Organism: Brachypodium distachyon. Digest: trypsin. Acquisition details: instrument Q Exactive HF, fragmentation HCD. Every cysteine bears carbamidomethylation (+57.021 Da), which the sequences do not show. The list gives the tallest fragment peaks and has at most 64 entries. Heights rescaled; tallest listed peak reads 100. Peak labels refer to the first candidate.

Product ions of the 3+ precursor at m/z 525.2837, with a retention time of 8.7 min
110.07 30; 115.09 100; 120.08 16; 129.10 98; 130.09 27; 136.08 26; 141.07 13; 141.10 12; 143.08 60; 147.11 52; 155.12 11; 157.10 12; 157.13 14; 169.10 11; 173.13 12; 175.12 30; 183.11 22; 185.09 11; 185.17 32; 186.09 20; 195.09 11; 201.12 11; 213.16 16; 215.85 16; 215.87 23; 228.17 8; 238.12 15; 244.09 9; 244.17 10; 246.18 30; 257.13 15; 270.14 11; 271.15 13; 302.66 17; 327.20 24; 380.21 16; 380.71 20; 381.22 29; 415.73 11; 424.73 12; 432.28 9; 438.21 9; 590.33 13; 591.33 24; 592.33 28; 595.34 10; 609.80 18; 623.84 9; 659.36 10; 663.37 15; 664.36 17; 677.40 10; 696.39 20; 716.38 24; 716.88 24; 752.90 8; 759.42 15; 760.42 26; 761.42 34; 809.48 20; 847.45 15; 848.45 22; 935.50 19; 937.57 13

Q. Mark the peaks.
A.
y1+	147.11
y2+	246.18
y3++	173.13
y4+	432.28
y5+	595.34
y6+	696.39
y7+	809.48
y8+	937.57
y11++	623.84
y12++	659.36
y13++	716.38
b2+	143.08
b3+	257.13
y1-H2O+	129.10
y1-NH3+	130.09
y2-H2O+	228.17
a2+	115.09
internal ADG	244.09
internal DGHK	438.21
H immonium	110.07
Y immonium	136.08
y13++ M+1	716.88

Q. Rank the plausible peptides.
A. AANADGHKITYSVVK
Match probability: 0.99

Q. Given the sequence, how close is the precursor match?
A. That is an error of +2.1 ppm, since the calculated m/z is 525.2826.